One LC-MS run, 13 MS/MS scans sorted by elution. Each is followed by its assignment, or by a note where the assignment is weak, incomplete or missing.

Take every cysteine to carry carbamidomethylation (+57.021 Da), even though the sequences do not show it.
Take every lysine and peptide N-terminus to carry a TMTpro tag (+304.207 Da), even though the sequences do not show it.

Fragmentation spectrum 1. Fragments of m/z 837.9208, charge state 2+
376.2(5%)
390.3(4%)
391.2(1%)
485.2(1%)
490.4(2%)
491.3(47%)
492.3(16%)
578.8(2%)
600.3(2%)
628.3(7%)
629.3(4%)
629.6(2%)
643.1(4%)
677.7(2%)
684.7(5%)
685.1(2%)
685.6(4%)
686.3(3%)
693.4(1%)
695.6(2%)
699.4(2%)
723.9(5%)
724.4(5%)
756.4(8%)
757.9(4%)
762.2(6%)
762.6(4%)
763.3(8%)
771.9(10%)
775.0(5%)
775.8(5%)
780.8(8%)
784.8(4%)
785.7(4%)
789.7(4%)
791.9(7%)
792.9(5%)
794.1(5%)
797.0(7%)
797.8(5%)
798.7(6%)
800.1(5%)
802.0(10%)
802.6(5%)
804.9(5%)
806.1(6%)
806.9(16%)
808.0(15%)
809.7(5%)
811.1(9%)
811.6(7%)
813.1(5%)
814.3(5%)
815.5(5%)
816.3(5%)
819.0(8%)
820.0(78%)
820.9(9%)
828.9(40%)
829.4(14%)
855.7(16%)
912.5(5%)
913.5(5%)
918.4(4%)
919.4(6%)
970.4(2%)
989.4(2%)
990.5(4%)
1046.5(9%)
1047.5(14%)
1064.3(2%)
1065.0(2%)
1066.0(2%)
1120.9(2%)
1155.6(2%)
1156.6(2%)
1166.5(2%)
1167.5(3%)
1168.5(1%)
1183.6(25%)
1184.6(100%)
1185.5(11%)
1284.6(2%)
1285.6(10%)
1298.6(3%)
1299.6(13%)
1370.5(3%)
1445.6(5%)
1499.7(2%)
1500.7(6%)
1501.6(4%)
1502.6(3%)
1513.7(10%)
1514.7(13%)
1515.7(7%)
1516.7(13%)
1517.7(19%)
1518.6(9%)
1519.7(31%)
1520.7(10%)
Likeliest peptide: ADHGAGVGWETNR with an M+1 precursor
Assignment confidence: 0.98
Assigned peaks:
b1 376.2
y3 390.3
y3 isotope 391.2
b2 491.3
b2 isotope 492.3
a3 600.3
b3 628.3
b5 756.4
y6 762.2
prec-NH3^2+ 829.4
b7 912.5
y8 918.4
y9 989.4
y10 1046.5
b9 1155.6
y11-NH3 1166.5
y11 1183.6
b10 1284.6
y12 1298.6
b12 1499.7

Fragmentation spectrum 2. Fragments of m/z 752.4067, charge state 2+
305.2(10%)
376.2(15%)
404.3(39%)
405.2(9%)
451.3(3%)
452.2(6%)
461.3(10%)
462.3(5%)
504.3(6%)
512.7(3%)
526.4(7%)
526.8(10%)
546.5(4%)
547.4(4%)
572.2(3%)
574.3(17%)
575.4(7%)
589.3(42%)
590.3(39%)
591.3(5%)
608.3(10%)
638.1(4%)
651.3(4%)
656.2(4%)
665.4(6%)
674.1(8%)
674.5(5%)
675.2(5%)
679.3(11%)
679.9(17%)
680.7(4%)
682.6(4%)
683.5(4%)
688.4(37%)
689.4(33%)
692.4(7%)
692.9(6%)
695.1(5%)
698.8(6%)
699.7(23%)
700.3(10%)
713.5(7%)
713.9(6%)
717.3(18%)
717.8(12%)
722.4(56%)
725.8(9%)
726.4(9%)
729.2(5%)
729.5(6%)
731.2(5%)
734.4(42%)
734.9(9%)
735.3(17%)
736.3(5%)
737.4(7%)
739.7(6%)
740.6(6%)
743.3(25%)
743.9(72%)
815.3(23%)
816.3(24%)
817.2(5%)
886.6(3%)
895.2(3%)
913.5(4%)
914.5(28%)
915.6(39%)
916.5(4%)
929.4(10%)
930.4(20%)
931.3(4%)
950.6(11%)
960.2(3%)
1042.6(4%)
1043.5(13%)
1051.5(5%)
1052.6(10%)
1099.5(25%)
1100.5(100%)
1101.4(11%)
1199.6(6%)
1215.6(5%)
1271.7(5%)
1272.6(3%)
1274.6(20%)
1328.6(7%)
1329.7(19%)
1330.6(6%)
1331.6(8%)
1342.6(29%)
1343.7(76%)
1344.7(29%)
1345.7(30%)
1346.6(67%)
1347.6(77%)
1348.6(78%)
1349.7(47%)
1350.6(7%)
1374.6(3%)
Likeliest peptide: VGLNPEHYNR with an M+1 precursor
Assignment confidence: 0.45
Not ruled out: VGLN(+0.98)PEHYNR [0.40]
Assigned peaks (best match):
a1 376.2
b1 404.3
b1 isotope 405.2
y3 452.2
b2 461.3
a3 546.5
y4-NH3 572.2
b3 574.3
b3 isotope 575.4
y4 589.3
b4 688.4
y5-H2O 700.3
prec-NH3^2+ 743.9
y6 815.3
b6 914.5
y7 929.4
y8 1042.6
b7 1051.5
y9 1099.5
b9 1328.6

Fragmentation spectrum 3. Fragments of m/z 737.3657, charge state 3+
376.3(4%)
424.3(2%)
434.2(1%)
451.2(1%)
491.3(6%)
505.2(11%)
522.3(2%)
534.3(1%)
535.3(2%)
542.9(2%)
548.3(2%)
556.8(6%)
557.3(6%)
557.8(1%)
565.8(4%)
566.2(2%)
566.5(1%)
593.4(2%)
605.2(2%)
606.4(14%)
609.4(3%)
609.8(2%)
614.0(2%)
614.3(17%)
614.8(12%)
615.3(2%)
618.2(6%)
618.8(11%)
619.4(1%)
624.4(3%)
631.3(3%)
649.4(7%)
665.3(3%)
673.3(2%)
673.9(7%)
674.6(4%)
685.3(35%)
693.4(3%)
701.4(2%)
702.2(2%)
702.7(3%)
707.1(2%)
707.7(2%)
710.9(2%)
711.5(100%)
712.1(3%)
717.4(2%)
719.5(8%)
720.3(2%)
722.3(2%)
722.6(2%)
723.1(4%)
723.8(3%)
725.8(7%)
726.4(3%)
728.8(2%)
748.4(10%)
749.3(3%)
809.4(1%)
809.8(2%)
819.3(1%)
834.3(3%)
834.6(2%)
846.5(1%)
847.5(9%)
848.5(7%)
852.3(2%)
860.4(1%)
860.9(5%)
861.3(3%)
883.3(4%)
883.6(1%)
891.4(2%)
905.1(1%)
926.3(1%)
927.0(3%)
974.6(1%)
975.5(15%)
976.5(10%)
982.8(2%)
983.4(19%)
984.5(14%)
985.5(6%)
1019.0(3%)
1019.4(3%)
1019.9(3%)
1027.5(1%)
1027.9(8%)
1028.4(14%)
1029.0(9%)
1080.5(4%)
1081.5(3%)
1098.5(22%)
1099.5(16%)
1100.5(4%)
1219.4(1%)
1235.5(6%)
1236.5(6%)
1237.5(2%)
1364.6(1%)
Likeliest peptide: ADGTVVQHN(+0.98)TCEYAIAR
Assignment confidence: 0.98
Mass error: -0.2 ppm
Assigned peaks:
b1 376.3
b2 491.3
b3 548.3
b8^2+ 556.8
y5 593.4
b9^2+ 614.3
y10^2+ 618.8
b4-H2O 631.3
b4 649.4
b5 748.4
b5 isotope 749.3
b6 847.5
b7 975.5
b7 isotope 976.5
y8 983.4
y8 isotope 984.5
y9-H2O 1080.5
y9 1098.5
y9 isotope 1099.5
y10 1235.5

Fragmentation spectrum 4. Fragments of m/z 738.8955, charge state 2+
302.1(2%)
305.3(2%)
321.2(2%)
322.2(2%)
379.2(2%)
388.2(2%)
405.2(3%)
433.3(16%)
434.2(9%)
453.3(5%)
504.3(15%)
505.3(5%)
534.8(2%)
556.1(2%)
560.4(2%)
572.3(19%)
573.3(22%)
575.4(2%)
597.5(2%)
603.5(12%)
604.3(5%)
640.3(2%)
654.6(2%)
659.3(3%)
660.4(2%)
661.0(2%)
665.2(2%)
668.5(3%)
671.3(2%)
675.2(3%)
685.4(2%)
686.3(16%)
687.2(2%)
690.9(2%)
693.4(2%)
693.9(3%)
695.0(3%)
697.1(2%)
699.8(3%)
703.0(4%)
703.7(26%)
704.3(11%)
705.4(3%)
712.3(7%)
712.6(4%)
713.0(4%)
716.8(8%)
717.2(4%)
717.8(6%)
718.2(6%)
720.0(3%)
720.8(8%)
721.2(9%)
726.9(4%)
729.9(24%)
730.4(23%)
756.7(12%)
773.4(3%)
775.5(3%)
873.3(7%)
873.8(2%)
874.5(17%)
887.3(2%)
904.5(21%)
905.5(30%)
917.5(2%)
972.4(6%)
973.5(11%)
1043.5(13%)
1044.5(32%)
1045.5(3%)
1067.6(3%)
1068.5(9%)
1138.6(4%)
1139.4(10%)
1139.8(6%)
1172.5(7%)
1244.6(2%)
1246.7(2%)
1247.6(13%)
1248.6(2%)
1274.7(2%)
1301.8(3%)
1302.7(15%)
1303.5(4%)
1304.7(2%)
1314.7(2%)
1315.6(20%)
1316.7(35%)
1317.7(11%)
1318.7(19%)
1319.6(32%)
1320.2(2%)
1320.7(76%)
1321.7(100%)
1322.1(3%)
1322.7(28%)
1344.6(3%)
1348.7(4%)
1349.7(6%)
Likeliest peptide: QAVTAEYAYR with an M+1 precursor
Assignment confidence: 0.90
Assigned peaks:
y2-NH3 321.2
a1 405.2
b1 433.3
b2 504.3
b2 isotope 505.3
y4 572.3
a3 575.4
b3 603.5
b3 isotope 604.3
b4-H2O 686.3
b4-H2O isotope 687.2
b5 775.5
y7 873.3
b6 904.5
y8 972.4
y9 1043.5
b7 1067.6
b8 1138.6
b9 1301.8

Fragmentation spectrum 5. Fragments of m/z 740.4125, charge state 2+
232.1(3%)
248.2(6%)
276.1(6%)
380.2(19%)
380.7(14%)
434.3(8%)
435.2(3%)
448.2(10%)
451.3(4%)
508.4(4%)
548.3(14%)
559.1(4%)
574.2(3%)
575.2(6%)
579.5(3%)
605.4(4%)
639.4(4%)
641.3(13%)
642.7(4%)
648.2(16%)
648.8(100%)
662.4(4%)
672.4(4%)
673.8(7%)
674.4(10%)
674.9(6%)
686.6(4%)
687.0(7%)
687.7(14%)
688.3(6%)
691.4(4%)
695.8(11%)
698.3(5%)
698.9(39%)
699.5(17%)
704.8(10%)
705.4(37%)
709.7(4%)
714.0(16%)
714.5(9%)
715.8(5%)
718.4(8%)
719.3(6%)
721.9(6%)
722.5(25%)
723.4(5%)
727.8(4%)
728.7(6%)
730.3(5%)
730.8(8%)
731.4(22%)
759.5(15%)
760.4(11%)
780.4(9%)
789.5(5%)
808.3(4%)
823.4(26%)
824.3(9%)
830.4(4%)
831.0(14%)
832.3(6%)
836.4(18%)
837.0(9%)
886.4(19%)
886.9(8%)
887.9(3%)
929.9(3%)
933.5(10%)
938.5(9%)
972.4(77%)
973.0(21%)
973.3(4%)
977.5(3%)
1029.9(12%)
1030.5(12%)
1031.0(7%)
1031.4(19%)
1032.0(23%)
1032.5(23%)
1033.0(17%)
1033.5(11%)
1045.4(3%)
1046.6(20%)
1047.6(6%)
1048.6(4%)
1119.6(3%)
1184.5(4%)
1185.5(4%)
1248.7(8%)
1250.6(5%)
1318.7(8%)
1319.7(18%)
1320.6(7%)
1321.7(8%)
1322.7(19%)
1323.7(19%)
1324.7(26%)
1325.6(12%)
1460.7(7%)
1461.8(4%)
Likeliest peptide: ELTASVAAAEGR with an M+1 precursor
Assignment confidence: 0.30
Assigned peaks:
y2 232.1
y8^2+ 380.7
b1 434.3
b1 isotope 435.2
y6 574.2
b3 648.2
a4 691.4
prec-H2O^2+ 730.8
y11 1045.4

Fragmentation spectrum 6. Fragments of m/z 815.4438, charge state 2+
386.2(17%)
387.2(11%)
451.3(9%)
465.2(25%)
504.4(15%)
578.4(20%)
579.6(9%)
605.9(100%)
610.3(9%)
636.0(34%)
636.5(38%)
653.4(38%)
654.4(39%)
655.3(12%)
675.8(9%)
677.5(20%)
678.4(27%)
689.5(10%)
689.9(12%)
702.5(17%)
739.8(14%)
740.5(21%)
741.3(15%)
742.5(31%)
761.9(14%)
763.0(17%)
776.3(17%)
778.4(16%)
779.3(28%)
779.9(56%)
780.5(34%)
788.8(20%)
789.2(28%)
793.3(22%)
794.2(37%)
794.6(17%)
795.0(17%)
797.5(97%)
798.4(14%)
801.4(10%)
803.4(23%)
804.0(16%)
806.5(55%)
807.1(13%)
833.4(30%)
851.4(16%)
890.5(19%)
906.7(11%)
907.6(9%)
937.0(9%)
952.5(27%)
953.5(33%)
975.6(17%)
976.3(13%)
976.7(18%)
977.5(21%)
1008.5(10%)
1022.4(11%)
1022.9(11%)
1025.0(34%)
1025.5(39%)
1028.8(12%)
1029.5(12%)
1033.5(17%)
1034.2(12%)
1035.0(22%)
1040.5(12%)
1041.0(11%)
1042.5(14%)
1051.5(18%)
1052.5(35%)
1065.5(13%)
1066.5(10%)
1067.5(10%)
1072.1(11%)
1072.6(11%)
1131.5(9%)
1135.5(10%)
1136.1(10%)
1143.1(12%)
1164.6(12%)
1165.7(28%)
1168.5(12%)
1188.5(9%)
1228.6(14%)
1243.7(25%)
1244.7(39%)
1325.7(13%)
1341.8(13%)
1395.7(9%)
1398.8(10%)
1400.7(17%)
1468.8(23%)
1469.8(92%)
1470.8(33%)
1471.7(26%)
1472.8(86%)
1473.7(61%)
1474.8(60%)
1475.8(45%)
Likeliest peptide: CLVTGATGYIGGR with an M+1 precursor
Assignment confidence: 0.55
Assigned peaks:
b1 465.2
b2 578.4
b3 677.5
b4 778.4
y8 794.2
y9 851.4
b6 906.7
y10 952.5
y11 1051.5
y12 1164.6

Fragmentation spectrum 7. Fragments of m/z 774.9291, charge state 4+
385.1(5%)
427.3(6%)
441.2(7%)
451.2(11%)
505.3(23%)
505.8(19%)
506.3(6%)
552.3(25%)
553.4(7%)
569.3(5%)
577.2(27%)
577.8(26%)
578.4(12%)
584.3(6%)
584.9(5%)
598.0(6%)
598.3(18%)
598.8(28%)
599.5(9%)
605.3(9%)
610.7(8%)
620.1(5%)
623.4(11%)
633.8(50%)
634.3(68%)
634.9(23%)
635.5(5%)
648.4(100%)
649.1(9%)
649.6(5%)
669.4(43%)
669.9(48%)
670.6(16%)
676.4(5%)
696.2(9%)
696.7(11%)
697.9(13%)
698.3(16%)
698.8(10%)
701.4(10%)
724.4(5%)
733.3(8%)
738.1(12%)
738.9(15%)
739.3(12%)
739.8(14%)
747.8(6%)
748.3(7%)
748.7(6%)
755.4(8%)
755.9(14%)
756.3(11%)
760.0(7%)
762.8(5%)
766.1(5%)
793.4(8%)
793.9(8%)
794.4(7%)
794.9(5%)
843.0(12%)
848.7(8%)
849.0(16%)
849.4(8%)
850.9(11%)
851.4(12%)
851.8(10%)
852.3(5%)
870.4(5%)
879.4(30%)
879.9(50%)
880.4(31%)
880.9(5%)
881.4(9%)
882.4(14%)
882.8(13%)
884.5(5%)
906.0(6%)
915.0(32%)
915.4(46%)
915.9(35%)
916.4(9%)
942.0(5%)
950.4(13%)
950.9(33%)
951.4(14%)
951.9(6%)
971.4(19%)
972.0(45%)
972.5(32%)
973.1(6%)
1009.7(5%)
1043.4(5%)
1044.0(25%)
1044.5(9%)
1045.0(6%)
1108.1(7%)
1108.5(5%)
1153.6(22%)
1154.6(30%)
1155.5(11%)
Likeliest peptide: HVLGGIQWAAGDKPGDCTATK with an M+2 precursor
Assignment confidence: 0.98
Assigned peaks:
y1 451.2
b7^2+ 505.3
y2 552.3
y2 isotope 553.4
b8^2+ 598.3
y3 623.4
b9^2+ 633.8
b13^3+ 648.4
b10^2+ 669.4
b11^2+ 697.9
y4 724.4
b12^2+ 755.9
y10^2+ 850.9
y11^2+ 879.9
y5 884.5
y12^2+ 915.4
y13^2+ 950.9
b13^2+ 972.0
b7 1009.7
y14^2+ 1044.0
y8 1153.6

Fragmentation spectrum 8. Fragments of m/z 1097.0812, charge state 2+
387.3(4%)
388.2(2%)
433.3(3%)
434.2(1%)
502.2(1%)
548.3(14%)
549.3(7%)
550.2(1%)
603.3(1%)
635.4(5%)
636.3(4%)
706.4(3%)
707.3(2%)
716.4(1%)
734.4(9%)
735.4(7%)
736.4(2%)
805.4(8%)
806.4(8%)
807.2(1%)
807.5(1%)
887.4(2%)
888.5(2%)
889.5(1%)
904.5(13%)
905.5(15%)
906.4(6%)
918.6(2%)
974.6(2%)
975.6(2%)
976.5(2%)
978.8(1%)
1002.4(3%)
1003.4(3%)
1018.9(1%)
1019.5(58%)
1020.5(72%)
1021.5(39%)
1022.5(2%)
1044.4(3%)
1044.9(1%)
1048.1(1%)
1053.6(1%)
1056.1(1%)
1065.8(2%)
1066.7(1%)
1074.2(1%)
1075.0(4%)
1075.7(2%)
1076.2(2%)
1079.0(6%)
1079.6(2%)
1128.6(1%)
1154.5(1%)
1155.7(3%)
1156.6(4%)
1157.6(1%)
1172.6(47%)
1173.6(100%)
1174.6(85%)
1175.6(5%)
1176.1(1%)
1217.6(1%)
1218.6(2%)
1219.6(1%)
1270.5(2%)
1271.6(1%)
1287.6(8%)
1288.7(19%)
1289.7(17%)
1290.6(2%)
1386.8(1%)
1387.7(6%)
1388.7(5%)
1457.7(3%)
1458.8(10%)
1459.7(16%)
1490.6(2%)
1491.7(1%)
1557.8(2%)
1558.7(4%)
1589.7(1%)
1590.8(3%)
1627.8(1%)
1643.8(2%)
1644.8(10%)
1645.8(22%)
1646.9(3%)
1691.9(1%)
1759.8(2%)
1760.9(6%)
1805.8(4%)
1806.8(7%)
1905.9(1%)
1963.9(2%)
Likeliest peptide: QDSVAVDPTSGQ(+0.98)VTDVLR with an M+1 precursor
Assignment confidence: 0.90
Assigned peaks:
y3 387.3
b1 433.3
b1 isotope 434.2
y4 502.2
b2 548.3
b2 isotope 549.3
y5 603.3
b3 635.4
a4 706.4
b4 734.4
b5 805.4
b6-NH3 887.4
y8 888.5
y8 isotope 889.5
b6 904.5
y9 975.6
y9 isotope 976.5
b7-NH3 1002.4
b7 1019.5
y11-H2O 1155.7
y11-NH3 1156.6
y11-NH3 isotope 1157.6
y11 1173.6
y11 isotope 1174.6
b10-NH3 1287.6
y12 1288.7
y12 isotope 1289.7
y13 1387.7
y13 isotope 1388.7
y14 1458.8
y16 1644.8
y17 1759.8
b15 1805.8

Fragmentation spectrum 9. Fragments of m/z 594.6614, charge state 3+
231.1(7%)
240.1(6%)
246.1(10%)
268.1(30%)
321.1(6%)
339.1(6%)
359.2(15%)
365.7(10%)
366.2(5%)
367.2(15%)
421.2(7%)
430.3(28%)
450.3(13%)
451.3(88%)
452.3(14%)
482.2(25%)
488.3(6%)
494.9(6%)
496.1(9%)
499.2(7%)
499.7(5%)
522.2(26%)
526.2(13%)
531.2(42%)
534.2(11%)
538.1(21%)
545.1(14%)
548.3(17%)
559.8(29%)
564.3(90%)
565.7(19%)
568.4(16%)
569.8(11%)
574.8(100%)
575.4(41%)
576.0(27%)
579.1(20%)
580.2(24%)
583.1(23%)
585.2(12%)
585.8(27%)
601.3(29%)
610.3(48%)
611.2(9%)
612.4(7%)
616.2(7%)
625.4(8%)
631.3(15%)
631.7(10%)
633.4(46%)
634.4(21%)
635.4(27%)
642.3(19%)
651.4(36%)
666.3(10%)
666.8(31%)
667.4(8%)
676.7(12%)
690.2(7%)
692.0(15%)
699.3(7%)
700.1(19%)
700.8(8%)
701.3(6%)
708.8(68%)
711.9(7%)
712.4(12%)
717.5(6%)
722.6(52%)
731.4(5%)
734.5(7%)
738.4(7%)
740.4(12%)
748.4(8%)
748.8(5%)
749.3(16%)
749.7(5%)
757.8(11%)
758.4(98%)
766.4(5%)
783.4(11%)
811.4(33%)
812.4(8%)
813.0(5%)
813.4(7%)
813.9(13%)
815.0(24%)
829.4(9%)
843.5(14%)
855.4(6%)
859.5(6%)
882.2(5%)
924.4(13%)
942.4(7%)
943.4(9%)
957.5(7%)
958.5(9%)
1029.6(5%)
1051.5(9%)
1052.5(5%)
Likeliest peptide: AAWPPPVAADAAPSR with an M+1 precursor
Assignment confidence: 0.99
Assigned peaks:
y3 359.2
y4 430.3
y11^2+ 526.2
y12^2+ 574.8
y6 616.2
b3 633.4
b3 isotope 634.4
b11^2+ 676.7
b12^2+ 711.9
y8 758.4
b6 924.4
y11 1051.5
y11 isotope 1052.5

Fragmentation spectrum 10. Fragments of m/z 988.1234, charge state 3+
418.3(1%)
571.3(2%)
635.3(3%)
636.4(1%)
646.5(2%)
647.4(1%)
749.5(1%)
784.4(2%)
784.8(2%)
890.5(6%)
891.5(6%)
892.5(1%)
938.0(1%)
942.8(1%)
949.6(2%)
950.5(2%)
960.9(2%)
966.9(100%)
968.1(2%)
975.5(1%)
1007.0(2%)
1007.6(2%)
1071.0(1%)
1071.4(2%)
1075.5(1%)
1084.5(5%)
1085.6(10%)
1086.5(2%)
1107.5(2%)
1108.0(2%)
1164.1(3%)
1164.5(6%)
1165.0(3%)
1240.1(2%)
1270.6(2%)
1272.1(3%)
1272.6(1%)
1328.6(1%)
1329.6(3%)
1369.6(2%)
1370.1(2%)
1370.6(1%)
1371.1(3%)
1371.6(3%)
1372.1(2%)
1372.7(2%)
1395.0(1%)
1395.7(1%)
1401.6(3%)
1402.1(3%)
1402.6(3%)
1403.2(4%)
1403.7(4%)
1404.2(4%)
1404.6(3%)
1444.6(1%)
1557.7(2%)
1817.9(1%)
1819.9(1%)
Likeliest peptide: DLSEAEGERFEVSEEEADM(+15.99)ELAR with an M+1 precursor
Assignment confidence: 0.35
Assigned peaks:
y5 635.3
y5 isotope 636.4
b9^2+ 646.5
b18^2+ 1164.1

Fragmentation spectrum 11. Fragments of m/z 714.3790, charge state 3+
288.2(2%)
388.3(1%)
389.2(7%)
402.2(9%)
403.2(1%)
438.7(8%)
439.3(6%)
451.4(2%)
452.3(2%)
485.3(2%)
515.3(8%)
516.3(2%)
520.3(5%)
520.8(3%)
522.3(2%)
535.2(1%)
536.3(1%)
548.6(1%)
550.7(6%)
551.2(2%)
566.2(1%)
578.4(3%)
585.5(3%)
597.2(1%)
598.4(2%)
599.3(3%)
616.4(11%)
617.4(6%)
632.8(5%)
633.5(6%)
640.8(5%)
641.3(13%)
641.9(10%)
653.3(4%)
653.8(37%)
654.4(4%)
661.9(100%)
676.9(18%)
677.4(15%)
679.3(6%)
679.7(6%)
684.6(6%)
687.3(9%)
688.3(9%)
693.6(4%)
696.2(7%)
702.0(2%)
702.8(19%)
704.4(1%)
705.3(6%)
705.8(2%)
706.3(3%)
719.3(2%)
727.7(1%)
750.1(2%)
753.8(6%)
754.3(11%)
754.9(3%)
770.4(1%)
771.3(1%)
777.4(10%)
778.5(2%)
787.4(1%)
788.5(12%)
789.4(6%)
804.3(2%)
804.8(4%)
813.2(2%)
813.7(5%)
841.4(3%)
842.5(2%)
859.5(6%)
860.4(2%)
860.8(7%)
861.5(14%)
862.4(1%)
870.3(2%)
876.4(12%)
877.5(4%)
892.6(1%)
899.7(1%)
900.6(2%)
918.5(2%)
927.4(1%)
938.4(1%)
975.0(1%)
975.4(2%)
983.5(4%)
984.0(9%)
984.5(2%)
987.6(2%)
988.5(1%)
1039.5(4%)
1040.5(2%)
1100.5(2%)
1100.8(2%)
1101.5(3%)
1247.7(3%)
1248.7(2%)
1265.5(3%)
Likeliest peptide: SDAQAVYN(+0.98)QATATLNLR
Assignment confidence: 0.50
Not ruled out: SDAQAVYNQ(+0.98)ATATLNLR [0.20]; SDAQAVYNQATATLNLR with an M+1 precursor [0.10]
Assigned peaks (best match):
y3 402.2
y3 isotope 403.2
b6^2+ 438.7
y4 515.3
y4 isotope 516.3
b3 578.4
y5-H2O 598.4
y5-NH3 599.3
y5 616.4
b9^2+ 641.9
b10^2+ 677.4
y6 687.3
b4-H2O 688.3
b12-H2O^2+ 754.3
b5 777.4
b5 isotope 778.5
y7 788.5
y7 isotope 789.4
y8 859.5
y8 isotope 860.4
b14-H2O^2+ 861.5
b6 876.4
b6 isotope 877.5
b16^2+ 984.0
b7 1039.5
b7 isotope 1040.5
y11-H2O 1247.7
y11-H2O isotope 1248.7

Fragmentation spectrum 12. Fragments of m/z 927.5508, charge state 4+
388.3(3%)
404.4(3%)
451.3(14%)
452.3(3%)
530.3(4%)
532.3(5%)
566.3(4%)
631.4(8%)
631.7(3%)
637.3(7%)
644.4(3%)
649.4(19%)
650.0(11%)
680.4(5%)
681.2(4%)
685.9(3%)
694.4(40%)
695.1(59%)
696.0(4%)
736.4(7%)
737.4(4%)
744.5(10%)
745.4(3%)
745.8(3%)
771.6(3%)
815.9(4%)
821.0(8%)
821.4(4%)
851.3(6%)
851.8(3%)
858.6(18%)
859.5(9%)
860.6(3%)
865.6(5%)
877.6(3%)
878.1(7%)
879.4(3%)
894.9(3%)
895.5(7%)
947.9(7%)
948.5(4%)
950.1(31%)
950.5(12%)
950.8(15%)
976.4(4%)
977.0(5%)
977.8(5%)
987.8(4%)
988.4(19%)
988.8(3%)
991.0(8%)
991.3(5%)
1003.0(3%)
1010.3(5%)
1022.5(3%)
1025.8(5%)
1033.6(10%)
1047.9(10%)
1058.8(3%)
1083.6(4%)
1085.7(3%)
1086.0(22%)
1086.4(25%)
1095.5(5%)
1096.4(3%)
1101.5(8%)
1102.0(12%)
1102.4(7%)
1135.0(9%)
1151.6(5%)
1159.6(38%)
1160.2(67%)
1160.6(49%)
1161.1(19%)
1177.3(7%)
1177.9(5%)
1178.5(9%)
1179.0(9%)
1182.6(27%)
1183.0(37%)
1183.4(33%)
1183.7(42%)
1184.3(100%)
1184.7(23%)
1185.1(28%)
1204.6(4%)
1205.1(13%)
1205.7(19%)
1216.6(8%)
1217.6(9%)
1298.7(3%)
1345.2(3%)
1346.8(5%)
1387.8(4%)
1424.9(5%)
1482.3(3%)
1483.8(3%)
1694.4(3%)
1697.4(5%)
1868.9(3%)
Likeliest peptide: VQVINPKPGVLYSAFADKEGLDK with an M+2 precursor
Assignment confidence: 0.99
Assigned peaks:
b1 404.4
y1 451.3
y1 isotope 452.3
b2 532.3
y2 566.3
b3 631.4
y6^2+ 649.4
b7^2+ 694.4
y4 736.4
b4 744.5
b4 isotope 745.4
b9^2+ 771.6
b10^2+ 821.0
b5 858.6
b5 isotope 859.5
y5 865.6
b11^2+ 877.6
y11^2+ 894.9
y18^3+ or b12-H2O^2+ 950.1
y12^2+ 976.4
b19^3+ 991.0
b22^3+ 1086.0
y22^3+ 1101.5
y16^2+ 1159.6
b17^2+ 1205.1
b7 1387.8
y8 1483.8

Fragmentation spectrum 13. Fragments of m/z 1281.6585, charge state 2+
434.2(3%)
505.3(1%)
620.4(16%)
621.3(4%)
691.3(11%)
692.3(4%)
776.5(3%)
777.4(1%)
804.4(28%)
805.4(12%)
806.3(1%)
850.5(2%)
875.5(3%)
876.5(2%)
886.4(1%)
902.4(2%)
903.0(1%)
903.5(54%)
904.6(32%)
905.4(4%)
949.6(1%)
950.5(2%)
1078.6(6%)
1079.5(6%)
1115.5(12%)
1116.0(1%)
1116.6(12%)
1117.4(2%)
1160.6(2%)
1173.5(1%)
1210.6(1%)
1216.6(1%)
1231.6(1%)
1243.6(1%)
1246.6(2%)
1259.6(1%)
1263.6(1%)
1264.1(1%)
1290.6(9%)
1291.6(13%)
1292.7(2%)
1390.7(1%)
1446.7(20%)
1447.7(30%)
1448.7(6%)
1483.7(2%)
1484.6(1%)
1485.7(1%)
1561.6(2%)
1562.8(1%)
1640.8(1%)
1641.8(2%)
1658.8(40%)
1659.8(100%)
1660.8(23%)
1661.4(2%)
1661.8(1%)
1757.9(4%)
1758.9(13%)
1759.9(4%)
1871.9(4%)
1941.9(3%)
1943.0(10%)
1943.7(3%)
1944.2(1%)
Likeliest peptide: EADALVPDGVPDEVYEAAAAVR with an M+1 precursor
Assignment confidence: 0.99
Assigned peaks:
b1 434.2
b3 620.4
b3 isotope 621.3
b4 691.3
b4 isotope 692.3
a5 776.5
b5 804.4
b5 isotope 805.4
a6 875.5
b6 903.5
b6 isotope 904.6
y9 949.6
y10 1078.6
b8 1115.5
y12 1290.6
y14 1446.7
b12 1483.7
b12 isotope 1484.6
y16-NH3 1641.8
y16 1658.8
y17 1757.9
y19 1941.9

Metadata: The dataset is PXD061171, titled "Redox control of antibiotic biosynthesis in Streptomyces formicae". Sample from Streptomyces formicae. Sample conditions: material: whole-cell biomass; medium: SFM agar; time: 5 days growth. The sample was digested using trypsin. Note that the data were acquired on Orbitrap Eclipse with CID fragmentation. Fragment masses are of low resolution, good to about 0.5 m/z.